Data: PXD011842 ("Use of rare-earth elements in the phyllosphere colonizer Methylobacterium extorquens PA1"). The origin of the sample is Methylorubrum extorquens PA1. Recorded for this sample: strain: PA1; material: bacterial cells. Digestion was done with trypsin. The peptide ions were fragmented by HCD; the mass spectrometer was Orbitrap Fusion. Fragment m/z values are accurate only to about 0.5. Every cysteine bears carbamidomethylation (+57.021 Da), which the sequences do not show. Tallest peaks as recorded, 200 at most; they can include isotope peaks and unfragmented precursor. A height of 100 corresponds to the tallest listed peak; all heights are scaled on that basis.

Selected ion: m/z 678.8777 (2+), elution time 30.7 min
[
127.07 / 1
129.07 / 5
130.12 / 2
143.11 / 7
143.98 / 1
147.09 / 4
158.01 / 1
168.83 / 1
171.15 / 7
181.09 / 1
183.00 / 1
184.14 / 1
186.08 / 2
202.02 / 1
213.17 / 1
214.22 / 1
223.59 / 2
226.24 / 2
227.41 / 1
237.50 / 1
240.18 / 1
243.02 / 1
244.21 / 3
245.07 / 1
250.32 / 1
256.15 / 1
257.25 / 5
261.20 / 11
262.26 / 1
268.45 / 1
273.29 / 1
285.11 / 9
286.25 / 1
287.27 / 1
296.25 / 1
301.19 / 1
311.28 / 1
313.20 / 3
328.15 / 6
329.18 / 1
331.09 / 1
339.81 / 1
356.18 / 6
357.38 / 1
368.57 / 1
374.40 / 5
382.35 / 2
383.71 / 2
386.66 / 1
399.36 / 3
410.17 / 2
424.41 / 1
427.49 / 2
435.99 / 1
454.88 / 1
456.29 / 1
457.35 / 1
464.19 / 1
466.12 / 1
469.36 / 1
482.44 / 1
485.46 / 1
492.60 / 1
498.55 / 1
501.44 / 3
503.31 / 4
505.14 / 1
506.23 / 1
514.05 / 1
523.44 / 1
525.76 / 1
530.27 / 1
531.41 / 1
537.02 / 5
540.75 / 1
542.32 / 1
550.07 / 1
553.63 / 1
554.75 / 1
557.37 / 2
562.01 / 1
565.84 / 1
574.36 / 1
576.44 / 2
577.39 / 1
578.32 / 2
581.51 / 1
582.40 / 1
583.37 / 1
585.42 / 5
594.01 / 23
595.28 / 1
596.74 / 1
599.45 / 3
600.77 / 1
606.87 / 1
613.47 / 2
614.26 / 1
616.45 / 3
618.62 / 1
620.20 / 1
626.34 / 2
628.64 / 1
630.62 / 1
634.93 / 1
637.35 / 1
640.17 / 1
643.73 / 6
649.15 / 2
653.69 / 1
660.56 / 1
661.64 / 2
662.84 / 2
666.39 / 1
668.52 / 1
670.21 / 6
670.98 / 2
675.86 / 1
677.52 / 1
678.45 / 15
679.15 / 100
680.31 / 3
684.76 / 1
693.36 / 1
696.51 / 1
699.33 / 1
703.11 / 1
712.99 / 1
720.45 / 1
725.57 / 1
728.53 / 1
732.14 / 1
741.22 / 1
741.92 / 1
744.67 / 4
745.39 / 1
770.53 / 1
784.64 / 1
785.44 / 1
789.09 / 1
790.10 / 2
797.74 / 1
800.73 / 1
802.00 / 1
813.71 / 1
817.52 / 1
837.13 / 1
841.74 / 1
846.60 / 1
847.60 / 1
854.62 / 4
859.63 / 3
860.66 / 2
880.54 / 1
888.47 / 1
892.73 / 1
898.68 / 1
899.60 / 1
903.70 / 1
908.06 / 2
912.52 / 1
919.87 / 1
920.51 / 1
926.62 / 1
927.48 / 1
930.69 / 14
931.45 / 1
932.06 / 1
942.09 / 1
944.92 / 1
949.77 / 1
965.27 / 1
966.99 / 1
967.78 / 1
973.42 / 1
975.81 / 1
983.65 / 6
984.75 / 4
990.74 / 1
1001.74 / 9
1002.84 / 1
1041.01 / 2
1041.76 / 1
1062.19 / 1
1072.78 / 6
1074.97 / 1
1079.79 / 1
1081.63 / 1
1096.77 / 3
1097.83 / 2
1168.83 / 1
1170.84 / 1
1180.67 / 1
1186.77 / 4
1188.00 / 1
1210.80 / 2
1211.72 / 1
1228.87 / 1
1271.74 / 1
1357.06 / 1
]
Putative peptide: AVNAAADKLEINK, 99%
Theoretical neutral mass: 1355.7409 Da; Mass error: -0.0 ppm; Intensity explained: 40%; Cleavages seen: 12 of 12; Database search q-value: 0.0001; Taxon: Methylorubrum extorquens; Order not fixed by the main ion series: none
Peak assignments: y1-H2O = 129.07, a2 = 143.11, y1 = 147.09, b2 = 171.15, y2-NH3 = 244.21, a3 = 257.25, y2 = 261.20, b3 = 285.11, b4 = 356.18, b4 M+1 = 357.38, y3 = 374.40, a5 = 399.36, b5-NH3 = 410.17, b5 = 427.49, y9²⁺ = 501.44, y4 = 503.31, y10²⁺ = 537.02, y11²⁺ = 594.01, y5-NH3 = 599.45, b7 = 613.47, y5 = 616.45, y12²⁺ = 643.73, precursor-H2O²⁺ = 670.21, y6 = 744.67, b9 = 854.62, y7 = 859.63, y7 M+1 = 860.66, y8 = 930.69, b10 = 983.65, y9 = 1001.74, y9 M+1 = 1002.84, y10 = 1072.78, b11 = 1096.77, b11 M+1 = 1097.83, y11 = 1186.77, b12 = 1210.80, b12 M+1 = 1211.72